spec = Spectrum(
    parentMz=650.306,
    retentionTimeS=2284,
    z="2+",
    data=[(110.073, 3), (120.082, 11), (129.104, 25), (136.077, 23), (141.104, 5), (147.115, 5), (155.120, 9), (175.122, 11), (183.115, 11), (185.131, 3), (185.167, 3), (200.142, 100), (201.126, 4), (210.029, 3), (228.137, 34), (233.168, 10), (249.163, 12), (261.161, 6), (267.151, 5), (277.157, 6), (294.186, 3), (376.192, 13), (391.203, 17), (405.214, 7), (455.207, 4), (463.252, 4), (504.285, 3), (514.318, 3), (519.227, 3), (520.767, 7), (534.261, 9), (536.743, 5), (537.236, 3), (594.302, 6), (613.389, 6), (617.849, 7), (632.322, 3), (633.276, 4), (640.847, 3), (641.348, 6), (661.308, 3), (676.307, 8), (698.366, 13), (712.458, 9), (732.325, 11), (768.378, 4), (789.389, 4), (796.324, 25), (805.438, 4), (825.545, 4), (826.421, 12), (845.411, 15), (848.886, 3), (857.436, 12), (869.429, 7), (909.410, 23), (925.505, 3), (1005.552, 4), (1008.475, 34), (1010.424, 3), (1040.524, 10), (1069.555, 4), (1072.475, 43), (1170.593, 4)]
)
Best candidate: NIYLM[+15.9949]DETER
Est. probability: 0.99
Runners-up: none
Bond coverage: 6 of 9
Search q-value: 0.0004
Ion assignments: 136.077 -> imm(Y), 175.122 -> y1, 200.142 -> a2, 228.137 -> b2, 249.163 -> internal IY-CO, 277.157 -> internal IY, 391.203 -> b3, 405.214 -> y3, 455.207 -> y7++, 504.285 -> b4, 534.261 -> y4, 536.743 -> y8++, 732.325 -> y6-CH4SO, 796.324 -> y6, 845.411 -> y7-CH4SO, 909.410 -> y7, 1008.475 -> y8-CH4SO, 1072.475 -> y8

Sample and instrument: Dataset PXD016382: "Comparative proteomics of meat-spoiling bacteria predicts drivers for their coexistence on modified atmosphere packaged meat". Sample details: material: bacterial cells; medium: meat simulation medium; time: exponential growth phase. The protein sample was treated with trypsin for digestion. Recorded with HCD fragmentation (instrument: Q Exactive HF-X).